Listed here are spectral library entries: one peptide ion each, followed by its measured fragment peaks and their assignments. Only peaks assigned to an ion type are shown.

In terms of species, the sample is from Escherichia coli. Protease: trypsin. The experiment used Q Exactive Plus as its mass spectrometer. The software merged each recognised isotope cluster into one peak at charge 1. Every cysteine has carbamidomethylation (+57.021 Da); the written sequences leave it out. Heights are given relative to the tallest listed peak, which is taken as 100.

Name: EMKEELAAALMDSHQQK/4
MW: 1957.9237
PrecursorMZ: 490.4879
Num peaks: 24
102.06 13 a1
104.05 3 M immonium
115.09 24 int(AA-CO)
129.10 36 y1-H2O
130.09 5 y1-NH3
143.08 14 int(AA)
147.11 40 y1
157.13 25 int(LA-CO)
185.13 12 int(LA)
214.12 12 int(AAA)
256.17 5 int(LAA)
403.23 8 y3
500.21 6 b4-H2O
564.78 39 y10^2
600.30 16 y11^2
627.32 19 y5
629.26 32 b5-H2O
647.27 7 b5
742.35 67 y6
760.35 6 b6
813.37 5 b7-H2O
873.39 100 y7
986.47 75 y8
1057.51 55 y9
Posterior probability: 99%

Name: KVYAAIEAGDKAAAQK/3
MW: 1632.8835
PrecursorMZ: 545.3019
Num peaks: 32
102.06 3 E immonium
129.10 100 y1-H2O
130.09 3 y1-NH3
136.08 2 Y immonium
147.11 12 y1
157.13 4 int(AI-CO)
185.13 2 int(AI)
211.14 3 b2-NH3
228.17 4 b2
235.11 3 int(YA)
256.16 2 int(AAI)
258.14 4 y2-NH3
263.14 2 int(VY)
275.17 2 y2
306.15 10 int(YAA)
334.18 3 int(VYA)
391.23 2 b3
394.72 3 y8^2
405.21 1 int(VYAA)
419.23 3 int(YAAI)
488.28 7 y5
533.30 9 b5
616.38 4 y6
646.40 6 b6
775.43 4 b7
788.43 9 y8
859.46 27 y9
1101.59 14 y11
1172.62 14 y12
1243.66 18 y13
1406.72 81 y14
1505.79 30 y15
Posterior probability: 99%